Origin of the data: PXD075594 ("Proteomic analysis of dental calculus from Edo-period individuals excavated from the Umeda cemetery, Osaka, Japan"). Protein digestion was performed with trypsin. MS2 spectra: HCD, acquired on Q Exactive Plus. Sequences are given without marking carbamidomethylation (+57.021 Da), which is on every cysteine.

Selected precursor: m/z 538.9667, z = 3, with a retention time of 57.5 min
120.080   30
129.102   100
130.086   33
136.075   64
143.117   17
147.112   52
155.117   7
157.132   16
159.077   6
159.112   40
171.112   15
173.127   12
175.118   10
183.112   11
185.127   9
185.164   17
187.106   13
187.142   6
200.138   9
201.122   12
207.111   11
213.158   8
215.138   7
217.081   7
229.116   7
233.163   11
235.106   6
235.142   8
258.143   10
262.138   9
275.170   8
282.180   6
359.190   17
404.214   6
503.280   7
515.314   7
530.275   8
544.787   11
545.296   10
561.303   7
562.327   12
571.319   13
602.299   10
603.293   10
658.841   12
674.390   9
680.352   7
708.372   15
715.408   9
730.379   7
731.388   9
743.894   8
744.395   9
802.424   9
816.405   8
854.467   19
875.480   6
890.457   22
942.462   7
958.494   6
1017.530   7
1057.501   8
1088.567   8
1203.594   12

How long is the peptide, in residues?
Residue count: 14.

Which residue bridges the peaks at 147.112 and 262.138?
Between the peaks lies a gap of 115.026, matching aspartate (D), for which the residue mass is 115.027.

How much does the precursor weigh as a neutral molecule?
M = (m/z − 1.00728) × 3 = 1613.878 Da.

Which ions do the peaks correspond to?
y(1) 147.11, y(2) 262.14, y(3) 359.19, y(7) 854.47, y(8) 1017.53, y(9) 1088.57, y(9)++ 544.79, y(10) 1203.59, y(10)++ 602.30, y(11)++ 658.84, y(12)++ 708.37, y(13)++ 743.89, b(2) 200.14, y(1)-H2O 129.10, y(1)-NH3 130.09, b(2)-NH3 183.11, b(3)-NH3 282.18, b(7)-NH3 744.40, immonium Y 136.08

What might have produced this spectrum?
KAVLDAYPRIEPDK, probability 99%